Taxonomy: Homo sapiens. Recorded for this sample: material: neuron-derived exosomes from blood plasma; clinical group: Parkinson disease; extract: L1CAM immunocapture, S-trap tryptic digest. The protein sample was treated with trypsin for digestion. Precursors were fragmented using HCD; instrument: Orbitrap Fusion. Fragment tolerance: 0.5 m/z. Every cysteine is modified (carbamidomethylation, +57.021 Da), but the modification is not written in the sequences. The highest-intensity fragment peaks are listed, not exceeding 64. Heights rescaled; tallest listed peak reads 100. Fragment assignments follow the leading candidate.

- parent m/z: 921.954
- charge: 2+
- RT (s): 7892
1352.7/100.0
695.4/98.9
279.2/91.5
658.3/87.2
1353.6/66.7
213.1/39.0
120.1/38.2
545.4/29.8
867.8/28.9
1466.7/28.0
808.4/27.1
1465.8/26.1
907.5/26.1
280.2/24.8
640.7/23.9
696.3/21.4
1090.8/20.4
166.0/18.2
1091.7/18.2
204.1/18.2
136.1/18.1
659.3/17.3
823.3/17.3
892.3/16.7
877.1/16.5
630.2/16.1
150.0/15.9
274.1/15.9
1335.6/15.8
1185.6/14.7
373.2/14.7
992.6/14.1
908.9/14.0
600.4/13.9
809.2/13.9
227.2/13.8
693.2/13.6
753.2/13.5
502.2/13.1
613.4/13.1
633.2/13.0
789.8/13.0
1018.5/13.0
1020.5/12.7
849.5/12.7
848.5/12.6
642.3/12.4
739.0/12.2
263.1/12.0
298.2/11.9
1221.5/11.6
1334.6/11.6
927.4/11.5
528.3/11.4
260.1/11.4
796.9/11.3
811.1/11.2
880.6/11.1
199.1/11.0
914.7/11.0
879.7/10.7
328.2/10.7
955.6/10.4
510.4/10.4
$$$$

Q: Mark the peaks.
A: y1 (166.0), y2 (279.2), y6 (753.2), y10 (1185.6), b2 (227.2), b6 (658.3), b9 (927.4), b12 (1352.7), b13 (1465.8), b12-H2O (1334.6), b12-NH3 (1335.6), a2 (199.1), a5 (502.2), Imm-F (120.1), Imm-Y (136.1), b6 isotope (659.3), b12 isotope (1353.6), b13 isotope (1466.7)

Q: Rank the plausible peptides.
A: ILGDMQPGDYFDLVLF
Conf.: 0.99

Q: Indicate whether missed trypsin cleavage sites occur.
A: The peptide contains none.